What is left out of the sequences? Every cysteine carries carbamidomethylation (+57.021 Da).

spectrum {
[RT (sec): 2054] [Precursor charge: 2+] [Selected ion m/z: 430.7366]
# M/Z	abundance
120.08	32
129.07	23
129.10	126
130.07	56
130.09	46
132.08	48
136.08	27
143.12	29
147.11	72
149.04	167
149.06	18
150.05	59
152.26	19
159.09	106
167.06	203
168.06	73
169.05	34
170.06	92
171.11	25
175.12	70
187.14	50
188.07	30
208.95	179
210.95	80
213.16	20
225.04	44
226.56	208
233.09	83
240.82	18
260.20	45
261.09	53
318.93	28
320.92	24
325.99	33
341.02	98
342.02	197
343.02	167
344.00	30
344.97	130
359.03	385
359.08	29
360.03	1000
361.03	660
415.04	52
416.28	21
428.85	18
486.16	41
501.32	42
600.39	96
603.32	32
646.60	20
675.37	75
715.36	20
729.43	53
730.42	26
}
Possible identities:
1) MEVINVR [very likely]
Monoisotopic mass: 859.4586 Da | Precursor error: +0.1 ppm | Bonds covered: 4 of 6 | Order not fixed by the main ion series: I4-V6
Peak assignments:
- 175.12: y1+
- 233.09: a2+
- 261.09: b2+
- 501.32: y4+
- 600.39: y5+
- 729.43: y6+

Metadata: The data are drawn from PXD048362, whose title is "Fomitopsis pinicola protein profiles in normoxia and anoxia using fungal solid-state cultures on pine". Biological source: Fomitopsis pinicola. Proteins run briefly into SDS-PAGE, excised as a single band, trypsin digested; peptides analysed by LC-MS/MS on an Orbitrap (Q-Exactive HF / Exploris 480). The sample was digested using trypsin. Instrument for these spectra: Orbitrap Exploris 480.